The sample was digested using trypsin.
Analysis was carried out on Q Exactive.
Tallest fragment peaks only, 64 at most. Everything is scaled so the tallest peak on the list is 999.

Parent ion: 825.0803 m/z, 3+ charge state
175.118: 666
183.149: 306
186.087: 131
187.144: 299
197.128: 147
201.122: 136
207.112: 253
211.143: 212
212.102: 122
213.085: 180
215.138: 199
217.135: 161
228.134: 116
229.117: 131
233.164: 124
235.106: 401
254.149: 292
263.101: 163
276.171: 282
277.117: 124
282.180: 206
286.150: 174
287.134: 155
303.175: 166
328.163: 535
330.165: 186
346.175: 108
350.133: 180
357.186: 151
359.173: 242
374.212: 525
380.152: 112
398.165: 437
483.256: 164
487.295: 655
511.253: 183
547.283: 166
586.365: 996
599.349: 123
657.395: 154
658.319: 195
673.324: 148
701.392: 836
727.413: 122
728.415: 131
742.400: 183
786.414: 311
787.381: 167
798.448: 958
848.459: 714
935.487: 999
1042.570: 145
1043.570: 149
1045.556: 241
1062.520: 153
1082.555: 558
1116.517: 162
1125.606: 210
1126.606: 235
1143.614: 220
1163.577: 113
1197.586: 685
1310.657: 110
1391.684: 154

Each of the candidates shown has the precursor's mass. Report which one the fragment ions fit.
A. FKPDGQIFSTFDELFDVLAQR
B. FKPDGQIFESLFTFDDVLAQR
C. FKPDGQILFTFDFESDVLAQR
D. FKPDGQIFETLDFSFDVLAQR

The answer is FKPDGQIFETLDFSFDVLAQR, option D.

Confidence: secure
Peak assignments: 935.487 -> y8 | 586.365 -> y5 | 701.392 -> y6 | 848.459 -> y7 | 1197.586 -> y10 | 175.118 -> y1 | 487.295 -> y4 | 1082.555 -> y9 | 328.163 -> b6-H2O++ | 374.212 -> y3 | 398.165 -> internal-PDGQ | 235.106 -> internal-FS | 786.414 -> b7 | 187.144 -> internal-TL-CO | 276.171 -> b2 | 207.112 -> internal-FS-CO | 215.138 -> internal-TL | 658.319 -> internal-PDGQIF | 330.165 -> internal-TLD | 511.253 -> internal-PDGQI | 213.085 -> internal-PD | 350.133 -> internal-DFS | 286.150 -> y2-NH3 | 303.175 -> y2 | 263.101 -> internal-DF | 1391.684 -> b12 | 1062.520 -> b9 | 357.186 -> y3-NH3 | 673.324 -> b6 | 197.128 -> internal-TL-H2O | 201.122 -> internal-LD-CO | 186.087 -> internal-GQ | 229.117 -> internal-LD | 277.117 -> internal-FE | 1163.577 -> b10 | 1310.657 -> y11